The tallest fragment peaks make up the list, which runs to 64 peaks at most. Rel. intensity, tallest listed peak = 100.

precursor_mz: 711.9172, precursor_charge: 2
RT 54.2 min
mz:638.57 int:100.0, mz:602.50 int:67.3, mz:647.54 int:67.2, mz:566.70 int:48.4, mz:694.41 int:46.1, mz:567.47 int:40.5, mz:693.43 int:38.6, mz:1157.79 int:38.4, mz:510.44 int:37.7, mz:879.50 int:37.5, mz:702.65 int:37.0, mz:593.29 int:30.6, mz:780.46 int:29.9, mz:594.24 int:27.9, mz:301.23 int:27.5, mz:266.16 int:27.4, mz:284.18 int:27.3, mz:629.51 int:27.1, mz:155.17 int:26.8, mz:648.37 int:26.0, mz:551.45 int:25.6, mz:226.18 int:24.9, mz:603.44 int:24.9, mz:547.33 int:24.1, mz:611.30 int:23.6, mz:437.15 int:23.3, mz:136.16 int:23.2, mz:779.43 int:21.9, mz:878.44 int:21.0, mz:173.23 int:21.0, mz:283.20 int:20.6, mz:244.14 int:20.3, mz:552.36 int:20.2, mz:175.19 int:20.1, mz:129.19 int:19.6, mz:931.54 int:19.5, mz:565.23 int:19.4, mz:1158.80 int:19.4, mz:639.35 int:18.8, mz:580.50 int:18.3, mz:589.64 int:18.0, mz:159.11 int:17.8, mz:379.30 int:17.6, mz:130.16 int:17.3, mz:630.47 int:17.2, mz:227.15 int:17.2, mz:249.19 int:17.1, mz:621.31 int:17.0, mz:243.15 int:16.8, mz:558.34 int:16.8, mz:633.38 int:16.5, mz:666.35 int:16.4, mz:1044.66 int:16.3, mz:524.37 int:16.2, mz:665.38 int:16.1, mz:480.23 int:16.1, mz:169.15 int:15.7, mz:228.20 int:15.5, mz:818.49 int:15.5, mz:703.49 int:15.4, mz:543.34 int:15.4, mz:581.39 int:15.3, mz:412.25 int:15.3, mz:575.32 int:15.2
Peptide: HQLLLQSPFALR (fairly confident)
Molecular formula: C66H107N19O16 | Calculated mass: 1421.8143 Da | Bonds covered: 5 of 11 | Taxon: Trypanosoma brucei | Measured neutral mass: 1421.820 Da
Annotation: y10 (1157.79), p-H2O++ (702.65), b2 (266.16), y1 (175.19), y8 (931.54), y10 13C (1158.80), b3 (379.30), b2-NH3 (249.19), y9 (1044.66), y7 (818.49)

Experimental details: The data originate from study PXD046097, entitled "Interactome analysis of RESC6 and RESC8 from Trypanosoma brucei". Origin (species): Trypanosoma brucei. Biotin labelling (100 µM, 20 min), mitochondrial isolation, streptavidin bead pulldown, SDS-aided on-bead precipitation and trypsin digestion; nano-LC on a 65 cm CSH C18 column, Orbitrap Fusion Lumos, DDA with HCD and ion trap MS2. Recorded for this sample: strain: procyclic form 29-13; material: mitochondrial extract; extract: streptavidin pulldown of biotinylated proteins; genotype: RESC8-TurboID, RESC14 RNAi. Proteolytic enzyme: trypsin. For these measurements the instrument was Orbitrap Fusion Lumos and fragmentation was done by HCD. Fragment masses are of low resolution, good to about 0.5 m/z.